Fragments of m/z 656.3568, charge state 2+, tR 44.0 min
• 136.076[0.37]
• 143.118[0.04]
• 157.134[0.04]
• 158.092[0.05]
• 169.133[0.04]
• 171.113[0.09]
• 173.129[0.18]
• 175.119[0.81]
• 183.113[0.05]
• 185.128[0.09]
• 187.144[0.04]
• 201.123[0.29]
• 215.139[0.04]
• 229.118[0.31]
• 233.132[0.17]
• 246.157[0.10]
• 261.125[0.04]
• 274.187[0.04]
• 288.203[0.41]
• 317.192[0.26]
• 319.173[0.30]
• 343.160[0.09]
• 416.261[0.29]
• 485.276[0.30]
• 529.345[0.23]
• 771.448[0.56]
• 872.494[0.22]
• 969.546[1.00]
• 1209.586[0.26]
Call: LDNPTNQIVAAR [99%]
Bond coverage: 9 of 11
Observed mass: 1310.699 Da
Residues whose order the peaks leave open: L1-D2, N6-Q7
What each peak is:
• 136.076[0.37] ?
• 143.118[0.04] internal VA-CO
• 157.134[0.04] ?
• 158.092[0.05] y1-NH3
• 169.133[0.04] ?
• 171.113[0.09] internal VA
• 173.129[0.18] ?
• 175.119[0.81] y1
• 183.113[0.05] ?
• 185.128[0.09] ?
• 187.144[0.04] ?
• 201.123[0.29] a2
• 215.139[0.04] ?
• 229.118[0.31] b2
• 233.132[0.17] ?
• 246.157[0.10] y2
• 261.125[0.04] ?
• 274.187[0.04] ?
• 288.203[0.41] ?
• 317.192[0.26] y3
• 319.173[0.30] ?
• 343.160[0.09] b3
• 416.261[0.29] y4
• 485.276[0.30] y9²⁺
• 529.345[0.23] y5
• 771.448[0.56] y7
• 872.494[0.22] y8
• 969.546[1.00] y9
• 1209.586[0.26] ?

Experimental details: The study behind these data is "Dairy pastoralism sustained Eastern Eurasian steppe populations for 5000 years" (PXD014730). Sample conditions: organism: Homo sapiens (ancient); material: dental calculus; extract: demineralized, SP3 protein extraction. Protease: trypsin. The spectra were recorded on Q Exactive.